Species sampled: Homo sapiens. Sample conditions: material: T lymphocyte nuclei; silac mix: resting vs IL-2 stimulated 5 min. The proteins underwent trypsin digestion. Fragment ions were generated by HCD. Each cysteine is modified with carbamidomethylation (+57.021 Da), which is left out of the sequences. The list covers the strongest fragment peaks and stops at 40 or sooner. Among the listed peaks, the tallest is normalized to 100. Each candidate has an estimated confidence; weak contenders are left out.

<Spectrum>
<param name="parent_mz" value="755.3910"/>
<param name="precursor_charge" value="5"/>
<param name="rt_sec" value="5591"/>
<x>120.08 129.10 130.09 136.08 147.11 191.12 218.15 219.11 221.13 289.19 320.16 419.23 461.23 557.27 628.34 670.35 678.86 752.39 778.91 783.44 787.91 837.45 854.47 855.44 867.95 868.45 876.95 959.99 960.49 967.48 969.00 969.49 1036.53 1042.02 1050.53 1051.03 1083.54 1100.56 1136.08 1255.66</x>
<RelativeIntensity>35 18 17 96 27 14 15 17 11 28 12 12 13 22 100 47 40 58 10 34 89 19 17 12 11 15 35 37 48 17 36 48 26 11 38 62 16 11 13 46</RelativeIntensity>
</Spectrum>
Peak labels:
y1+: 147.11
y2+: 218.15
y3+: 289.19
y5+: 461.23
y12+: 1255.66
y12++: 628.34
y12+++: 419.23
y13++: 678.86
y14++: 752.39
y15++: 787.91
y16++: 837.45
b5+: 557.27
b6+: 670.35
b7+: 783.44
b8+: 854.47
b10+: 1083.54
b16++: 876.95
b18++: 969.00
b19++: 1050.53
y1-H2O+: 129.10
y1-NH3+: 130.09
y15-H2O++: 778.91
b16-H2O++: 867.95
b16-NH3++: 868.45
b18-H2O++: 959.99
b18-NH3++: 960.49
b19-NH3++: 1042.02
int AF-CO: 191.12
int AF: 219.11
int AFT: 320.16
imm F: 120.08
imm Y: 136.08
b18++ isotope: 969.49
b19++ isotope: 1051.03
Match: N[+0.9840]GRVEIIANDQGNRITPSYVAFTPEGERLIGDAAK
Confidence: strong, 90%
Modifications: deamidation on N1
Formula: C163H262N48O55
Monoisotopic mass: 3771.9180 Da
Cleavages seen: 16 of 34
From protein: Endoplasmic reticulum chaperone BiP (HSPA5, P11021)
Taxon: Homo sapiens